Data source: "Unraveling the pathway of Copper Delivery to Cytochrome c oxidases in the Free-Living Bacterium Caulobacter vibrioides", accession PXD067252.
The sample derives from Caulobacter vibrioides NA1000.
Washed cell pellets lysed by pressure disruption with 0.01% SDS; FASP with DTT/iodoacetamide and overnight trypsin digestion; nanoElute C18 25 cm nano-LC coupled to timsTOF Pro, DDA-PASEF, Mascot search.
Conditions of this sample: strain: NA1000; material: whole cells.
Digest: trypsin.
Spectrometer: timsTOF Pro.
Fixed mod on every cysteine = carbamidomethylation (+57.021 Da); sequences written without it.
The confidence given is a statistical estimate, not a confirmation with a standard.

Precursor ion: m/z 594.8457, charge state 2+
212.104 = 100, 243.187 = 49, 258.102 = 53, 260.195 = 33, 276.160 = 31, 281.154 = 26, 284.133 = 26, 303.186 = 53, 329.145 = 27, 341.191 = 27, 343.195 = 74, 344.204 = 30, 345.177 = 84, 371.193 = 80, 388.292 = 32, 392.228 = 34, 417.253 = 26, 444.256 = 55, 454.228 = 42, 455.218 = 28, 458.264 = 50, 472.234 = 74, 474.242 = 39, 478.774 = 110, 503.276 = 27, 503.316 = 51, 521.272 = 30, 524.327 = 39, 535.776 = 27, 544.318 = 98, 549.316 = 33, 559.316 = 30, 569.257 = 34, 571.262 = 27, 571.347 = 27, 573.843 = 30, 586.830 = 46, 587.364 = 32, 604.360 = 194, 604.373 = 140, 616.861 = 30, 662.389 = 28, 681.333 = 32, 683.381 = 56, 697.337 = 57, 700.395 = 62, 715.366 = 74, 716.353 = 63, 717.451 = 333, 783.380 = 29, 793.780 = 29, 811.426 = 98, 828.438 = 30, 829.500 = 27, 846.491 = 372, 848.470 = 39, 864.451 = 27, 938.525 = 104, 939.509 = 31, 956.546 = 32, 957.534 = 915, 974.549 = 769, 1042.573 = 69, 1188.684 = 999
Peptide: TIQELTDKIK
Probability: 99%
Mods: none | Chemical formula: C52H93N13O18 | Calculated mass: 1187.6762 Da | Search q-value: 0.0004 | From protein: Nonspecific lipid-transfer protein (CCNA_02337, A0A0H3CBU0) | Order not fixed by the main ion series: none
Matched peaks:
212.104 = 100 (unassigned), 243.187 = 49 (unassigned), 258.102 = 53 (unassigned), 260.195 = 33 (y2), 276.160 = 31 (unassigned), 281.154 = 26 (unassigned), 284.133 = 26 (unassigned), 303.186 = 53 (unassigned), 329.145 = 27 (unassigned), 341.191 = 27 (unassigned), 343.195 = 74 (b3), 344.204 = 30 (unassigned), 345.177 = 84 (int TDK), 371.193 = 80 (int IQE), 388.292 = 32 (y3), 392.228 = 34 (unassigned), 417.253 = 26 (unassigned), 444.256 = 55 (unassigned), 454.228 = 42 (b4-H2O), 455.218 = 28 (b4-NH3), 458.264 = 50 (unassigned), 472.234 = 74 (b4), 474.242 = 39 (unassigned), 478.774 = 110 (y8-H2O++), 503.276 = 27 (unassigned), 503.316 = 51 (y4), 521.272 = 30 (unassigned), 524.327 = 39 (unassigned), 535.776 = 27 (unassigned), 544.318 = 98 (y9++), 549.316 = 33 (unassigned), 559.316 = 30 (unassigned), 569.257 = 34 (unassigned), 571.262 = 27 (unassigned), 571.347 = 27 (unassigned), 573.843 = 30 (unassigned), 586.830 = 46 (unassigned), 587.364 = 32 (unassigned), 604.360 = 194 (unassigned), 604.373 = 140 (y5), 616.861 = 30 (unassigned), 662.389 = 28 (unassigned), 681.333 = 32 (unassigned), 683.381 = 56 (unassigned), 697.337 = 57 (unassigned), 700.395 = 62 (unassigned), 715.366 = 74 (unassigned), 716.353 = 63 (unassigned), 717.451 = 333 (y6), 783.380 = 29 (b7-H2O), 793.780 = 29 (unassigned), 811.426 = 98 (unassigned), 828.438 = 30 (unassigned), 829.500 = 27 (unassigned), 846.491 = 372 (y7), 848.470 = 39 (unassigned), 864.451 = 27 (unassigned), 938.525 = 104 (unassigned), 939.509 = 31 (unassigned), 956.546 = 32 (y8-H2O), 957.534 = 915 (y8-NH3), 974.549 = 769 (y8), 1042.573 = 69 (b9), 1188.684 = 999 (precursor)